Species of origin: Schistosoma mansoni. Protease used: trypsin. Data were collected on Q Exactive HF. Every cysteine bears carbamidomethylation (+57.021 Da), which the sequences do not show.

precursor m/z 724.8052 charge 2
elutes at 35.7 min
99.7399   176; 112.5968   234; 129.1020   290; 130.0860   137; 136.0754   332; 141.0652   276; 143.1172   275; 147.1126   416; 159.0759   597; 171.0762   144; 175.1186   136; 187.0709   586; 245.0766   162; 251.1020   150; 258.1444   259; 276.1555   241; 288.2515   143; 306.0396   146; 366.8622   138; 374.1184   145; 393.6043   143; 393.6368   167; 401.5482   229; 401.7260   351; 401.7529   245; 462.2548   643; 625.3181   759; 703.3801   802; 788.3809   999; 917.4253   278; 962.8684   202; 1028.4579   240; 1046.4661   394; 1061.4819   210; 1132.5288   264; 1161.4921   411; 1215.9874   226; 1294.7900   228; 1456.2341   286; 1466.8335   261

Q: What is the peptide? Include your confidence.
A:
1. GETDEEYYSVEK: 0.99

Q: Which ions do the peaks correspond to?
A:
129.1020,y(1)-H2O
130.0860,y(1)-NH3
136.0754,immonium Y
147.1126,y(1)
159.0759,a(2)
187.0709,b(2)
245.0766,DE internal
251.1020,YS internal
258.1444,y(2)-H2O
276.1555,y(2)
374.1184,DEE internal
462.2548,y(4)
625.3181,y(5)
788.3809,y(6)
917.4253,y(7)
1028.4579,y(8)-H2O
1046.4661,y(8)
1161.4921,y(9)

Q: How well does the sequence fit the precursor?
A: Computed m/z 724.8068, giving -2.2 ppm error.

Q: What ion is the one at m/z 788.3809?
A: The signal at m/z 788.3809 corresponds to y(6), namely the last 6 residues (YYSVEK), charge 1+.

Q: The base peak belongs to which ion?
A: At m/z 788.3809 the ion is y(6), which denotes the last 6 residues (YYSVEK), charge 1+.